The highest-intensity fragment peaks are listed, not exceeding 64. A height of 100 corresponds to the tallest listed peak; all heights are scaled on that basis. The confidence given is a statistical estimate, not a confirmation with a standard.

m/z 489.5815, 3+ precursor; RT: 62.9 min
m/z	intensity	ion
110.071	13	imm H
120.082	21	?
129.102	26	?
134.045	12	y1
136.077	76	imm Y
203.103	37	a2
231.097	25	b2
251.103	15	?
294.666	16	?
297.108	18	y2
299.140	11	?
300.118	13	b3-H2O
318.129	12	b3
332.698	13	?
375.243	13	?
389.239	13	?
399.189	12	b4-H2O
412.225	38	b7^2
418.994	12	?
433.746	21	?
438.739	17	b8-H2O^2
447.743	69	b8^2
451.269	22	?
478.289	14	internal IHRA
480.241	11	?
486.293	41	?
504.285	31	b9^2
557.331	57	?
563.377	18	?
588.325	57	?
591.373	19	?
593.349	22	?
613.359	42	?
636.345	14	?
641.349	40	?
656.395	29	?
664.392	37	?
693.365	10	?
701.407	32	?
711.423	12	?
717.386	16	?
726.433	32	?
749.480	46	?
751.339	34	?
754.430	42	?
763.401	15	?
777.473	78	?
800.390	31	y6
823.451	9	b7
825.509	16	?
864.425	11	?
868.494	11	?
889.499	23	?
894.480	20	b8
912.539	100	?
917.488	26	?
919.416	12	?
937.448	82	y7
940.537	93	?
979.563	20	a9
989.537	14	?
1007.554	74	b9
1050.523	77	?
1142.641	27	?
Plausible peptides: {"TESVIHRALYYD": "99%"}
Formula: C66H99N17O21
Calculated monoisotopic mass: 1465.7201 Da
Explained intensity: 33%
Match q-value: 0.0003
Protein's organism: Mus musculus
Precursor neutral mass: 1465.723 Da
Order not shown by the fragments: T1-E2, V4-I5

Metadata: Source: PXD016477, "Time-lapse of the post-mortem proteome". The sample was sourced from Mus musculus. The sample: strain: CBB6F1; material: mandible (dentary); genotype: wild type; treatment: post-mortem at 21 °C; time: 24 h post-mortem. Proteolytic enzyme: trypsin. Run on Q Exactive.